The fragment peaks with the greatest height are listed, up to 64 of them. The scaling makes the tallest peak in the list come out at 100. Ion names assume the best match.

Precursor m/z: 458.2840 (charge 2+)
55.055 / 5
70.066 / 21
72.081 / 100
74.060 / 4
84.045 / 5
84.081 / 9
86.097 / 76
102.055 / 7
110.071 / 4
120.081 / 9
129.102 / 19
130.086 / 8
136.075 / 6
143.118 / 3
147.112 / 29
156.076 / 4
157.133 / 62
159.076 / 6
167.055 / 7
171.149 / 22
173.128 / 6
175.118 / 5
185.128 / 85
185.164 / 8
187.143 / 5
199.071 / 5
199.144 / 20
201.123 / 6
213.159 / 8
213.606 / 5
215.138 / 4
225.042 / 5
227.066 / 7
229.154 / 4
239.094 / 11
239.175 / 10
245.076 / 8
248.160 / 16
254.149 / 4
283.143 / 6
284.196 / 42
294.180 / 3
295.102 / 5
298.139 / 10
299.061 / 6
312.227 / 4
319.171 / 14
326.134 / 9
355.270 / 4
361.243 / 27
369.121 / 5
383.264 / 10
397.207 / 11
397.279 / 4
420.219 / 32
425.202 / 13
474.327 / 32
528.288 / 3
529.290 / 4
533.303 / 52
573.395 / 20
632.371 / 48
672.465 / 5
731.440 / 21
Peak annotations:
| m/z | ion |
|---|---|
| 175.118 | y1 |
| 319.171 | y3 |
| 420.219 | y4 |
| 533.303 | y5 |
| 632.371 | y6 |
| 731.440 | y7 |
| 185.128 | b2 |
| 284.196 | b3 |
| 383.264 | b4 |
| 157.133 | a2 |
| 355.270 | a4 |
| 159.076 | internal TG |
| 171.149 | internal VV-CO |
| 185.164 | internal LV-CO |
| 187.143 | internal LT-CO |
| 199.144 | internal VV |
| 213.159 | internal LV |
| 215.138 | internal LT |
| 312.227 | internal LVV |
| 72.081 | Imm-V |
| 74.060 | Imm-T |
| 86.097 | Imm-L/I |
Best hit: ALVVLTGSR - 0.99
Chemical formula: C40H74N12O12
Monoisotopic mass: 914.5549 Da
Share of listed intensity explained: 62%
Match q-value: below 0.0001
Residues the ladder does not order: A1-L2, G7-S8

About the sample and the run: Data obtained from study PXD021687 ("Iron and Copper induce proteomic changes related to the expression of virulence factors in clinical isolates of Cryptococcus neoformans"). This sample is of Cryptococcus neoformans VNI origin. Conditions of this sample: strain: clinical isolate 2807 (VNI); material: cytoplasmic protein extract of yeast cells; medium: minimal medium. For digestion, trypsin was used. Spectra were acquired on Q Exactive HF.